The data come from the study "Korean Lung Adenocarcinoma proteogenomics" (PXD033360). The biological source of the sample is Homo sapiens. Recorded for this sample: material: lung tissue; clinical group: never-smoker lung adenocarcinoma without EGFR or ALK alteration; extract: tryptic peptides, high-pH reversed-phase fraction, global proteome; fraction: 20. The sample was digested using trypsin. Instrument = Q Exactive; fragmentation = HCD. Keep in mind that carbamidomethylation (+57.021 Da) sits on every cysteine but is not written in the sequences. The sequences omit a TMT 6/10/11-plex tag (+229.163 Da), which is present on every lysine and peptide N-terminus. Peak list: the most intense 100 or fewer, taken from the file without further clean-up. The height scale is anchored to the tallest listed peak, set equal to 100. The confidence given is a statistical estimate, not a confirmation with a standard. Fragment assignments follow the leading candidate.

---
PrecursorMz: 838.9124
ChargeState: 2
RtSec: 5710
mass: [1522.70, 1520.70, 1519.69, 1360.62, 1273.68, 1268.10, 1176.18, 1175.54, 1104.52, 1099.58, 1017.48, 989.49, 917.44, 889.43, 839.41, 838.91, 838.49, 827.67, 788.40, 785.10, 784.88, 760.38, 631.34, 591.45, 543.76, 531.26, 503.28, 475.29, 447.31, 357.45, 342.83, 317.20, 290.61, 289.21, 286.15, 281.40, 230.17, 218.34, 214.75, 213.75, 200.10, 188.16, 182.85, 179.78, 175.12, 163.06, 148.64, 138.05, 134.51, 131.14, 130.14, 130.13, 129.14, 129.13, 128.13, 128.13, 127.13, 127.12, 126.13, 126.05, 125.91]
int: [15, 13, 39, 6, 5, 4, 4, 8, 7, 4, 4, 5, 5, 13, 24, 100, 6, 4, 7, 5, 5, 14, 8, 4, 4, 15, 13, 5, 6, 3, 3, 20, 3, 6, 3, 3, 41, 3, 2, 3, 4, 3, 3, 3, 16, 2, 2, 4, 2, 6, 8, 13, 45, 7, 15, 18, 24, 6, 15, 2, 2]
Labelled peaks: y1 +R = 175.12, y7 = 788.40, y8 +E = 917.44, y11 +WQE = 1360.62, b1 +S = 317.20, b2 +W = 503.28, b3 +Q = 631.34, b4 +E = 760.38, b5 +E = 889.43, b6 +Q = 1017.48, b7 +S = 1104.52, b8 +A = 1175.54, y2-NH3 = 286.15, a1 = 289.21, a2 = 475.29, a6 = 989.49, precursor²⁺ = 838.91, tag ion = 230.17, tag reporter = 126.13, tag reporter = 127.12, tag reporter = 127.13, tag reporter = 128.13, tag reporter = 128.13, tag reporter = 129.13, tag reporter = 129.14, tag reporter = 130.13, tag reporter = 130.14, tag reporter = 131.14, precursor²⁺ isotope = 839.41
Candidate sequences:
  SWQEEQSAQAQR	99%
Elemental formula: C67[13C]4H110N21[15N]O25
Theoretical neutral mass: 1675.8117 Da
Precursor mass error: -0.9 ppm
Share of listed intensity explained: 72%
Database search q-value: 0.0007
Precursor neutral mass: 1675.810 Da
Stretches of unproven order: Q9-Q11